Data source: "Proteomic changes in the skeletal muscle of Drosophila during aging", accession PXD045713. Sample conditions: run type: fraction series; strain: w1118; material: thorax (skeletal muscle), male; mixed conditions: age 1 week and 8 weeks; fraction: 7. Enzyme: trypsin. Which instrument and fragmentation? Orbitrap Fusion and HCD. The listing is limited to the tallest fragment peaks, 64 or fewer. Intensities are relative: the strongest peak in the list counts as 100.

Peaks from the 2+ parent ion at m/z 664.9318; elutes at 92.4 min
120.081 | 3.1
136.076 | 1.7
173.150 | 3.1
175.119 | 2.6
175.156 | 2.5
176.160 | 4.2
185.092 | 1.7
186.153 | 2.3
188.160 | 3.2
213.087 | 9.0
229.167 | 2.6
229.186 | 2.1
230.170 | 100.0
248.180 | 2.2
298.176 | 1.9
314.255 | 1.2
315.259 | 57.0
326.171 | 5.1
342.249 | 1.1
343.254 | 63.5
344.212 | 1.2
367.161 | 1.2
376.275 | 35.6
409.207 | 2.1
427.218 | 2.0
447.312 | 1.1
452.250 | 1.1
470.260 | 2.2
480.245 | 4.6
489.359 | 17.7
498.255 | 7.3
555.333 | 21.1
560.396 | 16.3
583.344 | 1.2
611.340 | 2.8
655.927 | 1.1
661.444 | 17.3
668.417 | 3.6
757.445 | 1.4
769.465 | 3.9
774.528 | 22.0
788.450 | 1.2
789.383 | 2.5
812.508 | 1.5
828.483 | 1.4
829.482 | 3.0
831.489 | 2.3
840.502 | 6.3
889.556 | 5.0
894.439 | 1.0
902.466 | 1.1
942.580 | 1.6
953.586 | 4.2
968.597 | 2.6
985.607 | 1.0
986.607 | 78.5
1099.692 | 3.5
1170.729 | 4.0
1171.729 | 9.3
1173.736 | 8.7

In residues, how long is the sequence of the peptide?
Residue count: 8.

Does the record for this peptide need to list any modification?
Yes. Modification entry: a TMT 6/10/11-plex tag on the N-terminus and a TMT 6/10/11-plex tag on K8.

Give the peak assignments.
- y1, 376.275
- y2, 489.359
- y3, 560.396
- y4, 661.444
- y5, 774.528
- y6, 889.556
- y7, 986.607
- b1, 343.254
- b3, 555.333
- b4, 668.417
- b5, 769.465
- b6, 840.502
- b7, 953.586
- y7-H2O, 968.597
- a1, 315.259
- a6, 812.508
- precursor-H2O^2, 655.927
- internal PD-CO, 185.092
- internal PD, 213.087
- internal PDI, 326.171
- internal PDIT, 427.218
- internal PDITA, 498.255
- internal PDITAI, 611.340
- whole tag, 230.170

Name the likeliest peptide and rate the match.
* (tmt)-IPDITAIK(tmt)	99%

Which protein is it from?
IP13529p (anon-21Cb, Q9VPM7), residues 399 to 406; the same sequence is also encoded elsewhere (other genes: 1).

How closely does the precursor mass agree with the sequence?
Referenced to the computed m/z of 664.9313, the error is +0.7 ppm.

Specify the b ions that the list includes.
b1, b3, b4, b5, b6 and b7.

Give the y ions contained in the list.
y1, y2, y3, y4, y5, y6 and y7.